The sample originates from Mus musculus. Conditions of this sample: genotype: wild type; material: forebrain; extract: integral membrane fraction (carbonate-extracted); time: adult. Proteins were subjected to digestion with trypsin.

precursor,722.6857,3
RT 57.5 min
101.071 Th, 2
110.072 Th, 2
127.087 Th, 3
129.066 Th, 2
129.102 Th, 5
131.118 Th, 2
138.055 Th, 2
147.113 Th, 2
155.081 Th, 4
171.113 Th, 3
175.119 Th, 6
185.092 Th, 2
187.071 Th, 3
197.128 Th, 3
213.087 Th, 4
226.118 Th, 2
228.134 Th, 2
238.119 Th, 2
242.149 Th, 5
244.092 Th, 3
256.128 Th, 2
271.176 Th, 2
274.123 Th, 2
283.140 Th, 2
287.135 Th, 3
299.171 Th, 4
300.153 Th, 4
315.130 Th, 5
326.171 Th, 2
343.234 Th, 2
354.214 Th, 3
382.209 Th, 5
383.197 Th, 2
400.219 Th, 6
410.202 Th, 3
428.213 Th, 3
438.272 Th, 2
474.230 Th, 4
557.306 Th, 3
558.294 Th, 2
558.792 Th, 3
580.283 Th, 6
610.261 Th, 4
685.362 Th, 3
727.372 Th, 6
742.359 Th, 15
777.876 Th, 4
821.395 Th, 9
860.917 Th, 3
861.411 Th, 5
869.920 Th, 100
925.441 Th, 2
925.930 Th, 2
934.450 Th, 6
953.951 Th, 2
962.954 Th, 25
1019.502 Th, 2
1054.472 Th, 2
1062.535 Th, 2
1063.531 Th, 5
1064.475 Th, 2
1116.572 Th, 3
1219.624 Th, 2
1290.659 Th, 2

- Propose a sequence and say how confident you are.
  GALGEPSAPSAREEEQPVGER, probability 99%

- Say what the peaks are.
  y16^2 at 869.920; y18^2 at 962.954; y13^2 at 742.359; y15^2 at 821.395; y1 at 175.119; a5 at 400.219; y17^2 at 934.450; b3 at 242.149; y16-NH3^2 at 861.411; y14^2 at 777.876; b4 at 299.171; int(LGE) at 300.153; int(GE) at 187.071; int(PV) at 197.128; y16-H2O^2 at 860.917; int(LG) at 171.113; b5-H2O at 410.202; y5 at 557.306; b5 at 428.213; y6 at 685.362; y2-NH3 at 287.135; y19^2 at 1019.502; y8-H2O at 925.441; int(PSA-H2O) at 238.119; y18-H2O^2 at 953.951; y17-NH3^2 at 925.930; y9-H2O at 1054.472; int(PS) at 185.092; a4 at 271.176; a2 at 101.071; b2 at 129.066; int(PSA) at 256.128
Apparently also in the isolation window: GPAGVELNSM(ox)QPVK/2 at m/z 721.87, with y1 at 147.113; b2 at 155.081; b3 at 226.118; b4 at 283.140; y3 at 343.234; b5 at 382.209